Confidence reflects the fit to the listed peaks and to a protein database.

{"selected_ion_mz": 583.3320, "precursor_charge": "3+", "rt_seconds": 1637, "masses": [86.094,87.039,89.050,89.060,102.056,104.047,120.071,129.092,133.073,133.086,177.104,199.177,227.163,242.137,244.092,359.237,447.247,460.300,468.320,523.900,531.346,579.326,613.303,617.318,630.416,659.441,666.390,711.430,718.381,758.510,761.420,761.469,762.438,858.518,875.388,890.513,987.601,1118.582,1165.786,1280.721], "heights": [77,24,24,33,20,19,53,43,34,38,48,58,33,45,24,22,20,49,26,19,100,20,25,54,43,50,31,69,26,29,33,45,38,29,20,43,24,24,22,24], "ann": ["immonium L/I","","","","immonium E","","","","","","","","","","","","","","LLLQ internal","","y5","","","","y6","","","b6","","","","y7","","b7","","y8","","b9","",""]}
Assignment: KLLLQDFEMVALSLK
Confidence: strong, 90%
Modifications: none; Chemical formula: C81H138N18O22S; Monoisotopic mass: 1746.9954 Da; Error: -12.1 ppm; Explained intensity: 33%; Protein match: Serine--tRNA ligase (serS, A0ABD7CET9); Taxon: Helicobacter pylori; Neutral mass: 1746.974 Da; Stretches of unproven order: K1-D6, A11-K15

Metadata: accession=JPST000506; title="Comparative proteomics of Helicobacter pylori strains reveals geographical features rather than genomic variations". Recorded for this sample: organism: Helicobacter pylori. The peptides result from digestion with trypsin.